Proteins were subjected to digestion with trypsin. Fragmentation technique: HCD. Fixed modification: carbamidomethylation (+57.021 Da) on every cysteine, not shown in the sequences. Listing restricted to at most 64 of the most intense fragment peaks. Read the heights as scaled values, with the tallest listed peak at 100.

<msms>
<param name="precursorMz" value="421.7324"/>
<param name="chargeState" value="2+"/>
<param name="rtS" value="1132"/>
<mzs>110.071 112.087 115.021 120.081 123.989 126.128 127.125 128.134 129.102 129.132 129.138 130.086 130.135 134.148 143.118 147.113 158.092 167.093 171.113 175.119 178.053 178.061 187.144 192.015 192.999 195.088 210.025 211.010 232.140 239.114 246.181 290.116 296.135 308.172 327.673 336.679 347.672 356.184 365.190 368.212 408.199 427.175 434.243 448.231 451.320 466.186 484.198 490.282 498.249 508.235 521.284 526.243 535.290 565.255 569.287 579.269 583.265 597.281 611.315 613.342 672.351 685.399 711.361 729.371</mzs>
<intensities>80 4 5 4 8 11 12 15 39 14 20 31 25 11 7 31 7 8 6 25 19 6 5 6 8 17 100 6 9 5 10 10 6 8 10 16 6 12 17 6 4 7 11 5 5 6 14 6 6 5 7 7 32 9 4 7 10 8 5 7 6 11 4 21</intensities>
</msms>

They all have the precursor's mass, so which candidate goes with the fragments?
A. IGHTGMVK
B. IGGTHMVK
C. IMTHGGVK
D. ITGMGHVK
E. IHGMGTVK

A
b and y ions with a match: 11 for A, 9 for B, 5 for C, 5 for D and 7 for E.

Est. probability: 99%
Annotated peaks: imm H = 110.071 | y1-H2O = 129.102 | y1-NH3 = 130.086 | a2 = 143.118 | y1 = 147.113 | b2 = 171.113 | y2 = 246.181 | TGM internal = 290.116 | GHT internal = 296.135 | b3 = 308.172 | y6-H2O++ = 327.673 | y6++ = 336.679 | y7-H2O++ = 356.184 | y7++ = 365.190 | HTGM internal = 427.175 | y4 = 434.243 | b5-H2O = 448.231 | y5 = 535.290 | a6 = 569.287 | b6-H2O = 579.269 | b6 = 597.281 | y6 = 672.351 | y7-H2O = 711.361 | y7 = 729.371